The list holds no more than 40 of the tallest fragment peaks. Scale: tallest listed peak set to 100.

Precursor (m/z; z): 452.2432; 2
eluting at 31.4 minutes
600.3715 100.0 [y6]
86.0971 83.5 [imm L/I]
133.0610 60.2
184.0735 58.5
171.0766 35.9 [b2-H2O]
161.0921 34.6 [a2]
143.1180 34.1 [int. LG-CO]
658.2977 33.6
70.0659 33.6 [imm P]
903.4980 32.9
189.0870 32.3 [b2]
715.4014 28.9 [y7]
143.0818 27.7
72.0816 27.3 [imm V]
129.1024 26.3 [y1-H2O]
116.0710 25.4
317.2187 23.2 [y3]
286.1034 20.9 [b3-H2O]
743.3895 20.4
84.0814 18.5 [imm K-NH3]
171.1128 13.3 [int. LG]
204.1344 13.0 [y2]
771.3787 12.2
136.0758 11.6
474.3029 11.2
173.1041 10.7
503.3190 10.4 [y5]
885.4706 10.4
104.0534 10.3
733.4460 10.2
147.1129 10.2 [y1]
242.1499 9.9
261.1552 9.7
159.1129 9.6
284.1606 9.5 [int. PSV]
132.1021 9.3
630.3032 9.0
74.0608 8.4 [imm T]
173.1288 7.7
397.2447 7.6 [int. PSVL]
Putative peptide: STDPSVLGK (99%)
Chemical formula: C38H66N10O15
Theoretical neutral mass: 902.4709 Da
Share of listed intensity explained: 59%
Species: Homo sapiens
Precursor neutral mass: 902.472 Da

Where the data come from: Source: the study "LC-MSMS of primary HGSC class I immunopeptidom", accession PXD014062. Origin (species): Homo sapiens. Sample conditions: material: ovarian tumor tissue; clinical group: high-grade serous ovarian carcinoma; extract: MHC class I immunoprecipitated peptides (W6/32). The samples were not digested with a protease. The instrument was Q Exactive HF.